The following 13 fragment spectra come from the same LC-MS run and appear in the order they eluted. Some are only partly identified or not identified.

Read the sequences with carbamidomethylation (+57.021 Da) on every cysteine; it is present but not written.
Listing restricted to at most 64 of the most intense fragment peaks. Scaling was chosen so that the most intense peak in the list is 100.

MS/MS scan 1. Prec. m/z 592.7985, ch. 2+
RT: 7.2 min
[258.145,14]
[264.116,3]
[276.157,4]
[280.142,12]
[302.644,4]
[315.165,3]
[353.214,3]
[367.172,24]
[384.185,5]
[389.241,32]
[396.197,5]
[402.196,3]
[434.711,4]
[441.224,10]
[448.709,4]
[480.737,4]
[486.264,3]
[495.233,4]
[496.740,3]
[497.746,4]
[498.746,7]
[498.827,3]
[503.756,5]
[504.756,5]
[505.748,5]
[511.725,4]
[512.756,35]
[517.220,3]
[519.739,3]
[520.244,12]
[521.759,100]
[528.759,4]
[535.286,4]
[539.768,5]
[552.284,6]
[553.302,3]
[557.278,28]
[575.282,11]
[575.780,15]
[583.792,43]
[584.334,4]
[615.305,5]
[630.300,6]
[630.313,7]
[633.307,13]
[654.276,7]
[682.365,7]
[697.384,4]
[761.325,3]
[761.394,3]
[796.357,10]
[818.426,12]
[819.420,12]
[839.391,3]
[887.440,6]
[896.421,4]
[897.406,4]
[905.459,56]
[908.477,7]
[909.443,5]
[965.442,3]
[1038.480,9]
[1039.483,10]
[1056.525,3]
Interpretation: AAHSGKEDLEK (confident, 99%)
Fragment assignments:
| m/z | ion |
|---|---|
| 276.157 | y2 |
| 389.241 | y3 |
| 633.307 | y5 |
| 761.394 | y6 |
| 818.426 | y7 |
| 905.459 | y8 |
| 521.759 | y9++ |
| 557.278 | y10++ |
| 280.142 | b3 |
| 367.172 | b4 |
| 552.284 | b6 |
| 796.357 | b8 |
| 909.443 | b9 |
| 1038.480 | b10 |
| 519.739 | b10++ |
| 258.145 | y2-H2O |
| 486.264 | y4-H2O |
| 615.305 | y5-H2O |
| 887.440 | y8-H2O |
| 512.756 | y9-H2O++ |
| 583.792 | precursor-H2O++ |
| 315.165 | internal GKE |
| 402.196 | internal SGKE |
| 1039.483 | b10 isotope |

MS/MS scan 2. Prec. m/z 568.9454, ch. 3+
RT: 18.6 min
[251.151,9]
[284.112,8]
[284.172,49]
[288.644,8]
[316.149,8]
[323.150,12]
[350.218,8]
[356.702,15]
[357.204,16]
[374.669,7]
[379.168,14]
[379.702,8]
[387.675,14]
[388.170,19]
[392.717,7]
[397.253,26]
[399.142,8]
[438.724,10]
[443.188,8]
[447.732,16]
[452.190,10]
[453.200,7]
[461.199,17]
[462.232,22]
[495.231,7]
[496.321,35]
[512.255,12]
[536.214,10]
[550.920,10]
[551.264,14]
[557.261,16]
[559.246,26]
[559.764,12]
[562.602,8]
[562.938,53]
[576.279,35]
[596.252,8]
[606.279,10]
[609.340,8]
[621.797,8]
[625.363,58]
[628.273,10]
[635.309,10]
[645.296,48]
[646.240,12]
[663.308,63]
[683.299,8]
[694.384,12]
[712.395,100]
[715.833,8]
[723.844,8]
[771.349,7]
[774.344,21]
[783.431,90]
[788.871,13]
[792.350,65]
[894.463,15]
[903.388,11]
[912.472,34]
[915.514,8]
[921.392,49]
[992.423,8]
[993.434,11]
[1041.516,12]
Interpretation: KEGFNSEEASEVIHK via the M+1 peak (fairly confident, 90%)
Fragment assignments:
| m/z | ion |
|---|---|
| 284.172 | y2 |
| 397.253 | y3 |
| 496.321 | y4 |
| 625.363 | y5 |
| 712.395 | y6 |
| 356.702 | y6++ |
| 783.431 | y7 |
| 912.472 | y8 |
| 1041.516 | y9 |
| 621.797 | y11++ |
| 723.844 | y13++ |
| 462.232 | b4 |
| 576.279 | b5 |
| 288.644 | b5++ |
| 663.308 | b6 |
| 792.350 | b7 |
| 921.392 | b8 |
| 461.199 | b8++ |
| 992.423 | b9 |
| 694.384 | y6-H2O |
| 894.463 | y8-H2O |
| 447.732 | y8-H2O++ |
| 512.255 | y9-H2O++ |
| 559.246 | b5-NH3 |
| 645.296 | b6-H2O |
| 323.150 | b6-H2O++ |
| 774.344 | b7-H2O |
| 387.675 | b7-H2O++ |
| 388.170 | b7-NH3++ |
| 903.388 | b8-H2O |
| 452.190 | b8-H2O++ |
| 635.309 | a6 |
| 562.602 | precursor-H2O+++ |
| 562.938 | precursor-NH3+++ |
| 251.151 | internal IH |
| 316.149 | internal SEV |
| 350.218 | internal VIH |
| 357.204 | y6++ isotope |
| 993.434 | b9 isotope |

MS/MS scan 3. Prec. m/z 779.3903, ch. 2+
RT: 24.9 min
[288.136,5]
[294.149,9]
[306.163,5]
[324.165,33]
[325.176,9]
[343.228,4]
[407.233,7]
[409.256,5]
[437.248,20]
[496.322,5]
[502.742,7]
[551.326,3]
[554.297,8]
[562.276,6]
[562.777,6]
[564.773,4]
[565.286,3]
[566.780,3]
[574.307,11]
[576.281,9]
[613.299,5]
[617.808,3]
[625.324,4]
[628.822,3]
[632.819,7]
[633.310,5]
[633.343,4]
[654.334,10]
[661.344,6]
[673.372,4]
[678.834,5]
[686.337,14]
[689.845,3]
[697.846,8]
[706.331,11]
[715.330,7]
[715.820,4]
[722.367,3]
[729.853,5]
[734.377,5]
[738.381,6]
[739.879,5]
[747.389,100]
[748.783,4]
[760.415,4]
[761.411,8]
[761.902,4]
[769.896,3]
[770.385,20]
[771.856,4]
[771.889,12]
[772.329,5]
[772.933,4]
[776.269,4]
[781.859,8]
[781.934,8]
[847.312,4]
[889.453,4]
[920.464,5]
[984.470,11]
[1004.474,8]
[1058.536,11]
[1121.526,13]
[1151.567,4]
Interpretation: VSHIHSVEDFIM(+15.99)K (confident, 99%)
Fragment assignments:
| m/z | ion |
|---|---|
| 294.149 | y2 |
| 407.233 | y3 |
| 554.297 | y4 |
| 984.470 | y8 |
| 1121.526 | y9 |
| 617.808 | y10++ |
| 686.337 | y11++ |
| 729.853 | y12++ |
| 324.165 | b3 |
| 437.248 | b4 |
| 574.307 | b5 |
| 661.344 | b6 |
| 760.415 | b7 |
| 889.453 | b8 |
| 1004.474 | b9 |
| 502.742 | b9++ |
| 576.281 | b10++ |
| 632.819 | b11++ |
| 706.331 | b12++ |
| 920.464 | y8-CH4SO |
| 654.334 | y11-CH4SO++ |
| 409.256 | a4 |
| 633.343 | a6 |
| 747.389 | precursor-CH4SO++ |
| 770.385 | precursor-H2O++ |

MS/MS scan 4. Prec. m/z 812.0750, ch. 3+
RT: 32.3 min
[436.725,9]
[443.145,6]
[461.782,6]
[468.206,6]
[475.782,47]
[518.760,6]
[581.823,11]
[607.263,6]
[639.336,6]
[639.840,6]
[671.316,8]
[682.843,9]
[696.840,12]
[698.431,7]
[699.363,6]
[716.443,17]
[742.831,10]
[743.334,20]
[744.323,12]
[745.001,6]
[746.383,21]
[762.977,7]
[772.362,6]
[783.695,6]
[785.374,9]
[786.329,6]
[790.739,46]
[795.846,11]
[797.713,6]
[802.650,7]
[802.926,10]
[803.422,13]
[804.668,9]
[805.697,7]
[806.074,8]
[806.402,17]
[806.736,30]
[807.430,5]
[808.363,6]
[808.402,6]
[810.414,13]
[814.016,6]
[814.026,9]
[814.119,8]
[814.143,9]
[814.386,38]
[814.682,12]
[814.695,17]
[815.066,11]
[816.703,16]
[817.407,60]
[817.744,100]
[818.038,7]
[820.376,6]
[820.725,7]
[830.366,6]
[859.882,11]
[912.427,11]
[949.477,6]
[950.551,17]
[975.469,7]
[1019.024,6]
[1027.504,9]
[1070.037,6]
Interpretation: RVILFSPHPDDDVISM(+15.99)GGTFSK (fairly confident, 90%)
Fragment assignments:
| m/z | ion |
|---|---|
| 743.334 | y7 |
| 830.366 | y8 |
| 742.831 | y14++ |
| 859.882 | y16++ |
| 716.443 | b6 |
| 950.551 | b8 |
| 475.782 | b8++ |
| 581.823 | b10++ |
| 639.336 | b11++ |
| 696.840 | b12++ |
| 746.383 | b13++ |
| 802.926 | b14++ |
| 1027.504 | b19++ |
| 698.431 | b6-H2O |
| 790.739 | precursor-CH4SO+++ |
| 806.074 | precursor-H2O+++ |
| 806.402 | precursor-NH3+++ |
| 639.840 | b11++ isotope |
| 803.422 | b14++ isotope |
| 806.736 | precursor-NH3+++ isotope |

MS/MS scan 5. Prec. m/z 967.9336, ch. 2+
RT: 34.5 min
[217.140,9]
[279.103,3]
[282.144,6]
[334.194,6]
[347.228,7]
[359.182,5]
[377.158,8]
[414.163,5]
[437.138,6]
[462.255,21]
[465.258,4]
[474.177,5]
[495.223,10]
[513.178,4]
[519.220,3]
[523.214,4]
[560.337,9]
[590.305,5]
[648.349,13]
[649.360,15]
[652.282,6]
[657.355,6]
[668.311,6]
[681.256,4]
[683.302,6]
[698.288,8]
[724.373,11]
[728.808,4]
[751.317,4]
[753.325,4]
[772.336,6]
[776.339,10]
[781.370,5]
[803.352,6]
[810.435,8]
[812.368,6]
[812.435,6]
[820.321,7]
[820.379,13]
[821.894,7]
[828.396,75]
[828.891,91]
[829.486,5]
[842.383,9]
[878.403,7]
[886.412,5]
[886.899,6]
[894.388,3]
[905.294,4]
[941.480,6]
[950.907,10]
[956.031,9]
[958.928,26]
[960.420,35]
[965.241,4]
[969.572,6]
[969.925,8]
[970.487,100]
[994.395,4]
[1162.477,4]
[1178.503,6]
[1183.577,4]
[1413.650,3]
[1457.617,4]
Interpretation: no confident match
Part of the spectrum fits: YDPFNNNQMYSVNSIK, 2+, precursor 967.44. Ions: y3 347.228, y5 560.337, y7 810.435, y8 941.480, y10 1183.577

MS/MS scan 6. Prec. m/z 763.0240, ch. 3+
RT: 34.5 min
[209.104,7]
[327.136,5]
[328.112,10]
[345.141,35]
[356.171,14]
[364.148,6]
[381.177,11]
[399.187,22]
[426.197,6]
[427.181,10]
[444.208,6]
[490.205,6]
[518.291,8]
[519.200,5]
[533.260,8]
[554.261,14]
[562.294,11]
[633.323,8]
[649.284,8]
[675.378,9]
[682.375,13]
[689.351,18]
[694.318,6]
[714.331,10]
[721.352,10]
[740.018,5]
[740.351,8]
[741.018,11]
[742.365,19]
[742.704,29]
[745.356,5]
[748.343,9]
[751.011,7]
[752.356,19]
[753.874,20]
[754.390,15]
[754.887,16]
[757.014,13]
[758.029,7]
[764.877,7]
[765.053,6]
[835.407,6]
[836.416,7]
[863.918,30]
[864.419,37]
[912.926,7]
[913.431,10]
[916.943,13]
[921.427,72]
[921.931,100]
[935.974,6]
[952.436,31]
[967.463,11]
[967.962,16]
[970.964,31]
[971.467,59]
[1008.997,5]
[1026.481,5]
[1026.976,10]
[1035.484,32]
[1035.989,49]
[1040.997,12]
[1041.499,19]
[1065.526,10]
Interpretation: none found
Part of the spectrum fits: TNEVDGYEALQLGFDDKNEK, 3+, precursor 762.35. Ions: b3 345.141, b4 444.208, y4 518.291, y5 633.323, y6 748.343, y8 952.436, y9 1065.526

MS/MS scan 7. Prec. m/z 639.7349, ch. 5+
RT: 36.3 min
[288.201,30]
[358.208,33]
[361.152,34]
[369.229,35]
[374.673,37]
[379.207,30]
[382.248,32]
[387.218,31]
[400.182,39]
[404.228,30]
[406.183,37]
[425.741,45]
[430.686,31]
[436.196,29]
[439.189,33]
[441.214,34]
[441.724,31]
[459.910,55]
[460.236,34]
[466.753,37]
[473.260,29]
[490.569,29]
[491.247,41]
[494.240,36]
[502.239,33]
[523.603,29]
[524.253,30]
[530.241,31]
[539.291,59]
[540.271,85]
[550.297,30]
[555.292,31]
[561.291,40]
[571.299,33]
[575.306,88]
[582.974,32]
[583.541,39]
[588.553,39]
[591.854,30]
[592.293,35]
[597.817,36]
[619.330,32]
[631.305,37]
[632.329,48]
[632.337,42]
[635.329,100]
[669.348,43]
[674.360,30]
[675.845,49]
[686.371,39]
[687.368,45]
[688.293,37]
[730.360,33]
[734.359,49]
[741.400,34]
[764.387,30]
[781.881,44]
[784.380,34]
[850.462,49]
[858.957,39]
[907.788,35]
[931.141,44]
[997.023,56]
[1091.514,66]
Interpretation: unassigned

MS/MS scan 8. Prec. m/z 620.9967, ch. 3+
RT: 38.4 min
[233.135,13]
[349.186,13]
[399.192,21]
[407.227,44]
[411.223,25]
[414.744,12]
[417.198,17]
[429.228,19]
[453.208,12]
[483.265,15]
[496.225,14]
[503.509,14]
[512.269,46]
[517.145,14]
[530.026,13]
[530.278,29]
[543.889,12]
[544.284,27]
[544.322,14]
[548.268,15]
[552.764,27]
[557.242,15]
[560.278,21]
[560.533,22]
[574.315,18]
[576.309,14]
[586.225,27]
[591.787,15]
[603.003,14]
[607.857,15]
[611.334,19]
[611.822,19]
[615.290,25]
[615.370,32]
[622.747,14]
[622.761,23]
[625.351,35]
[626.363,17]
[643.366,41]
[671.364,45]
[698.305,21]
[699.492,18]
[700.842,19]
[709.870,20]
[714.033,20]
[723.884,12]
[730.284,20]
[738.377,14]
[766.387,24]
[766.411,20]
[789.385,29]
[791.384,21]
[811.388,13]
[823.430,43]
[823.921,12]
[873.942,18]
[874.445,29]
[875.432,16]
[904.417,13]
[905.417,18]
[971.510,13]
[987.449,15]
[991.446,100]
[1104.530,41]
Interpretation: unknown
Part of the spectrum fits: ITDLSLILSDGSTHPYK, 3+, precursor 620.66. Ions: y3 407.227, b5 530.278, y4 544.284, b6 643.366, y7 789.385, y8 904.417, y9 991.446, y10 1104.530

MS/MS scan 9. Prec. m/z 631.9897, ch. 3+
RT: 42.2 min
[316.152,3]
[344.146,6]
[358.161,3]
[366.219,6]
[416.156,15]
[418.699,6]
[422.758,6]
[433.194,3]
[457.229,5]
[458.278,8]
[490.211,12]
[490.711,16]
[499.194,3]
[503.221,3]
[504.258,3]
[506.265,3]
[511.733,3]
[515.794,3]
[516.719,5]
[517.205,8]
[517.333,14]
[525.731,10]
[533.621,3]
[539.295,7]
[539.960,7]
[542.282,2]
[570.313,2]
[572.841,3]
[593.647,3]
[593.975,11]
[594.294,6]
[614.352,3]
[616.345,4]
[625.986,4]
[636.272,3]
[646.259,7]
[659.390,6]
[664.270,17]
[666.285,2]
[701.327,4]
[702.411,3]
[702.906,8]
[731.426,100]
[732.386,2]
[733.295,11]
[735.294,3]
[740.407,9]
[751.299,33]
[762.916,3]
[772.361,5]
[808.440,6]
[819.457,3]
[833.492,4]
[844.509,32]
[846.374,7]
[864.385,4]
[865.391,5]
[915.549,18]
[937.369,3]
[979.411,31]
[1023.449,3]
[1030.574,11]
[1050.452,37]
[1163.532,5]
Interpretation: DYHTFSLDALVDELKK (confident, 99%)
Fragment assignments:
| m/z | ion |
|---|---|
| 517.333 | y4 |
| 731.426 | y6 |
| 366.219 | y6++ |
| 844.509 | y7 |
| 422.758 | y7++ |
| 915.549 | y8 |
| 458.278 | y8++ |
| 1030.574 | y9 |
| 515.794 | y9++ |
| 808.440 | y14++ |
| 539.295 | y14+++ |
| 593.647 | y15+++ |
| 416.156 | b3 |
| 517.205 | b4 |
| 664.270 | b5 |
| 751.299 | b6 |
| 864.385 | b7 |
| 979.411 | b8 |
| 490.211 | b8++ |
| 1050.452 | b9 |
| 525.731 | b9++ |
| 1163.532 | b10 |
| 614.352 | y5-H2O |
| 499.194 | b4-H2O |
| 646.259 | b5-H2O |
| 733.295 | b6-H2O |
| 846.374 | b7-H2O |
| 516.719 | b9-H2O++ |
| 636.272 | a5 |
| 625.986 | precursor-H2O+++ |
| 316.152 | internal SLD |
| 344.146 | internal VDE |
| 358.161 | internal DEL |
| 457.229 | internal LVDE |

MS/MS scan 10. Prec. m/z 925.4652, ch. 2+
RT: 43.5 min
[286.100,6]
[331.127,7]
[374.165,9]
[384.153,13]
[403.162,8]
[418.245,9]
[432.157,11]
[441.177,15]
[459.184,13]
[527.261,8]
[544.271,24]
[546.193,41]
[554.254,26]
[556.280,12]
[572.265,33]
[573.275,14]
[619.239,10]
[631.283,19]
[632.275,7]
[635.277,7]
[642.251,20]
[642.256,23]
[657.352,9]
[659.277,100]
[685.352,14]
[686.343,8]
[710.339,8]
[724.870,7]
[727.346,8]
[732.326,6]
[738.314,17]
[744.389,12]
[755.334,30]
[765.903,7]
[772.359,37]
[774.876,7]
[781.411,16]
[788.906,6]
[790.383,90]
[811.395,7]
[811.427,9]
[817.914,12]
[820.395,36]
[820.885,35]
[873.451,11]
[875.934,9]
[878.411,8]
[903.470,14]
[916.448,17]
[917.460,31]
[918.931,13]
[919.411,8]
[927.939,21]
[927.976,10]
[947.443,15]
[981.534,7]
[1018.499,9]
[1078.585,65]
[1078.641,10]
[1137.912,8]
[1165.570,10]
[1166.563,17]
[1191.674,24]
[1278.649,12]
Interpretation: TGDGAGILFDIPHDFFK (fairly confident, 90%)
Fragment assignments:
| m/z | ion |
|---|---|
| 556.280 | y4 |
| 790.383 | y6 |
| 903.470 | y7 |
| 1018.499 | y8 |
| 1165.570 | y9 |
| 1278.649 | y10 |
| 724.870 | y12++ |
| 788.906 | y14++ |
| 331.127 | b4 |
| 459.184 | b6 |
| 572.265 | b7 |
| 685.352 | b8 |
| 947.443 | b10 |
| 384.153 | b5-H2O |
| 441.177 | b6-H2O |
| 554.254 | b7-H2O |
| 544.271 | a7 |
| 657.352 | a8 |
| 916.448 | precursor-H2O++ |

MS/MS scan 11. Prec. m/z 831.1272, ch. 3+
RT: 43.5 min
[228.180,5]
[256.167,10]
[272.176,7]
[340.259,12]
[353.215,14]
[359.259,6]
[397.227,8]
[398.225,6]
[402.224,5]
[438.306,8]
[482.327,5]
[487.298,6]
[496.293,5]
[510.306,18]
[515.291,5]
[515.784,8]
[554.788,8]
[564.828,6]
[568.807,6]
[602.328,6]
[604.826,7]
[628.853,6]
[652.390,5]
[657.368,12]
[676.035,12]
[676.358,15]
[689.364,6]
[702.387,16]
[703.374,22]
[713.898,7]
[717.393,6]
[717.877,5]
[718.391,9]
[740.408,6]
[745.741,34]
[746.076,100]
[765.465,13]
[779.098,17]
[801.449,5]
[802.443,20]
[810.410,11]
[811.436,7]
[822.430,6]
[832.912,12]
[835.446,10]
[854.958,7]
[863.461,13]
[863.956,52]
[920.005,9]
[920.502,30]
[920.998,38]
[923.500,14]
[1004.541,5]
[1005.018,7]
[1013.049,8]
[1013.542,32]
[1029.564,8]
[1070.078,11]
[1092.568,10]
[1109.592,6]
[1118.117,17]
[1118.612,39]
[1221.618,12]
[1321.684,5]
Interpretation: unknown
Part of the spectrum fits: GVVPIWLGGDALGGAVNIVTNSKPR, 3+, precursor 830.80. Ions: b3 256.167, b4 353.215, y4 487.298, y6 702.387, b7 765.465

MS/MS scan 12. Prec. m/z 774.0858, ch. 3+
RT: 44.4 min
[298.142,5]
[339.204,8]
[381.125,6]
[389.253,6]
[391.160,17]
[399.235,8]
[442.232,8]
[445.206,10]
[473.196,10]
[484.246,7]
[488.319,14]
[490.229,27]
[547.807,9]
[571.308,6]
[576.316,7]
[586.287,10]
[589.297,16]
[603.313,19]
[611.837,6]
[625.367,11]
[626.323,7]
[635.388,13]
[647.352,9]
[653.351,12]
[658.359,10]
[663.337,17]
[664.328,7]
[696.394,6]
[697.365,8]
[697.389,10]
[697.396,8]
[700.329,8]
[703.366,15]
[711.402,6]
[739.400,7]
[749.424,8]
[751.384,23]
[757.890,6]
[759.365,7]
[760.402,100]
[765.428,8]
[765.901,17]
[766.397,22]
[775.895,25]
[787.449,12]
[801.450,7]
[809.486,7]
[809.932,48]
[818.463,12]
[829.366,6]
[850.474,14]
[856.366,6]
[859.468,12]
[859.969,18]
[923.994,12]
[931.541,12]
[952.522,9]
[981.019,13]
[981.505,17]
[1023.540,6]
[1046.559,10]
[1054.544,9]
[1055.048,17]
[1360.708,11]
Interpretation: not identified

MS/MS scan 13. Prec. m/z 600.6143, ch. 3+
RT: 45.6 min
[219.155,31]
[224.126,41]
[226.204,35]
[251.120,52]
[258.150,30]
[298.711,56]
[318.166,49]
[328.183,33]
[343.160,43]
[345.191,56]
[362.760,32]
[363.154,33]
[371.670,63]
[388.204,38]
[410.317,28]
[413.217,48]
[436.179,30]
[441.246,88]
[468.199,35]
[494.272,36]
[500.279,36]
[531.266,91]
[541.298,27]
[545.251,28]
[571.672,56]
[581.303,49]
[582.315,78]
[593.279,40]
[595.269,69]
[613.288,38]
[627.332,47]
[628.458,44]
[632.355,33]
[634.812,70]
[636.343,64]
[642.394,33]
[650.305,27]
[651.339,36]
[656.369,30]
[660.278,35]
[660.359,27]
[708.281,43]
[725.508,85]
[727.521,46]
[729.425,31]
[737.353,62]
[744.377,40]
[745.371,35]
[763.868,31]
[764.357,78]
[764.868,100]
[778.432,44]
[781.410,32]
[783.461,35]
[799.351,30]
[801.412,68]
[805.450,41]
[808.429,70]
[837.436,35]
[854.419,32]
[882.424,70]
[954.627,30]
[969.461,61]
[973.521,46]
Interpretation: AAMPPLWSFGFWM(+15.99)SR (fairly confident, 90%)
Fragment assignments:
| m/z | ion |
|---|---|
| 595.269 | y4 |
| 371.670 | y5++ |
| 799.351 | y6 |
| 763.868 | y12++ |
| 581.303 | b6 |
| 854.419 | b8 |
| 531.266 | y4-CH4SO |
| 363.154 | y5-NH3++ |
| 882.424 | y7-CH4SO |
| 969.461 | y8-CH4SO |

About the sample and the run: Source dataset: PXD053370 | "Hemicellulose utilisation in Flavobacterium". Source organism: Flavobacterium sp. F52. Conditions of this sample: strain: DSM2064 (UW101); material: whole cells; medium: minimal A medium with xyloglucan. The proteins were cleaved with trypsin. Measured on Orbitrap Fusion.